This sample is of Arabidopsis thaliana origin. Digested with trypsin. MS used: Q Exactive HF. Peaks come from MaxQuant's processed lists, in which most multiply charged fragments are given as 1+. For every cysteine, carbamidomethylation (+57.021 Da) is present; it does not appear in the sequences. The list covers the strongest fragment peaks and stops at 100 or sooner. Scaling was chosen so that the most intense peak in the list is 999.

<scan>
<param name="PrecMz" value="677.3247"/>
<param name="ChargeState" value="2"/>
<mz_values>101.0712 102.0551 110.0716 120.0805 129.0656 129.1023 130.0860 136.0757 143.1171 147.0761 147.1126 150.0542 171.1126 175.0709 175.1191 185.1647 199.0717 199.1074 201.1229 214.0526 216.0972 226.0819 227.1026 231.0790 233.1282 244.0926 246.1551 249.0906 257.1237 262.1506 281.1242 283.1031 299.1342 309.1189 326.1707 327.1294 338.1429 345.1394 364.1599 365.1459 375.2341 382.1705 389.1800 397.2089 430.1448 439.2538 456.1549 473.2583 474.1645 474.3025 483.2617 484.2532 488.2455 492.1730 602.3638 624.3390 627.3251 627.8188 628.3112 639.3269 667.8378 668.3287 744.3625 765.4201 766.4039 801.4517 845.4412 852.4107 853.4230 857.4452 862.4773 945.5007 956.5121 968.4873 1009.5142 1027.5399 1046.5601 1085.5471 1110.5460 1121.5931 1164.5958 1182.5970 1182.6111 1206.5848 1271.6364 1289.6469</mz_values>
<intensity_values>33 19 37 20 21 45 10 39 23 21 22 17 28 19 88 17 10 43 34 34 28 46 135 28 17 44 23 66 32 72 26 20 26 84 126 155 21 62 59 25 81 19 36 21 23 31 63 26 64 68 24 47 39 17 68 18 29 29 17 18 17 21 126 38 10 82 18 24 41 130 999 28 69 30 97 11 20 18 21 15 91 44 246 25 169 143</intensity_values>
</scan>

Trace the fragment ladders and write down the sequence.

Precursor neutral mass is 1352.635 Da (m/z 677.3247, charge state 2+).

y ions: C-terminus first, starting mass water plus a proton (19.018):
y1 175.1191: +156.1013 = R
y2 262.1506: +87.0315 = S
y3 375.2341: +113.0835 = L/I
y4 474.3025: +99.0684 = V
y5 602.3638: +128.0613 = Q
y6 765.4201: +163.0563 = Y
y7 862.4773: +97.0572 = P
y8 1009.5142: +147.0369 = M(+15.99)
y9 1110.5460: +101.0318 = T
Last y ion to whole peptide (MH+): 243.10 = a mass that would fit D + Q, or E + N, or G + W

b series | from N-terminus | start H+ (1.007):
b2 244.0926: +243.0853 = a mass that would fit D + Q, or E + N, or G + W
b3 345.1394: +101.0468 = T
b4 492.1730: +147.0336 = M(+15.99)

These singly charged ions give only part of the sequence: <243.0853>TM(ox)PYQVLSR. Read L as L or I.

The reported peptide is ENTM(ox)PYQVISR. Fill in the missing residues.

243.0853 = EN (calculated 243.086)
Calculated mass 1352.639 Da; observed 1352.635 Da.

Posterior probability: 0.99
Peak labels: 101.0712 immonium Q; 102.0551 a1; 136.0757 immonium Y; 175.1191 y1; 201.1229 internal IS; 216.0972 a2; 226.0819 b2-H2O; 231.0790 internal TM(ox)-H2O; 244.0926 b2; 249.0906 internal TM(ox); 262.1506 y2; 327.1294 b3-H2O; 345.1394 b3; 375.2341 y3; 389.1800 internal PYQ; 474.1645 b4-H2O; 474.3025 y4; 492.1730 b4; 602.3638 y5; 668.3287 precursor-H2O++; 765.4201 y6; 845.4412 y7-NH3; 862.4773 y7; 1009.5142 y8; 1046.5601 y9-CH4SO; 1110.5460 y9; 1206.5848 y10-H2O